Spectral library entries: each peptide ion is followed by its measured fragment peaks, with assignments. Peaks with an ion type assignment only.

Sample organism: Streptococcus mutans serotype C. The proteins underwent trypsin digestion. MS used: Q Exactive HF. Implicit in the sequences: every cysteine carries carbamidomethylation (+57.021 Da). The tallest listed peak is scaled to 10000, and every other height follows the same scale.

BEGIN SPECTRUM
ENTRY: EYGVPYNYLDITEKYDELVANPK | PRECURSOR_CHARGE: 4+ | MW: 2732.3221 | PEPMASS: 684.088
      m/z        RA annotation
  197.129      1018 VP internal
  233.128      4326 PY-CO internal
  244.164     10000        y2
  250.117       907 YN-CO internal
  261.123      1544 PY internal
  265.118      1643        a2
  275.102      3435    b2-H2O
  278.115      1453 YN internal
  341.182      1125    y3-NH3
  350.133      3218        b3
  358.204      2798        y3
  375.166      6289 PYN internal
  403.197      4287 EKY-H2O internal
  421.207      1154 EKY internal
  429.246      4248        y4
  528.316      2947        y5
  538.227      3391 PYNY internal
  641.399      1250        y6
  760.405      1231     y13++
  817.913      3157     y14++
  823.368      1427        b7
  874.445      1364     y15++
  885.466      1504        y8
 1048.520      4758        y9
END SPECTRUM
Match probability: 99%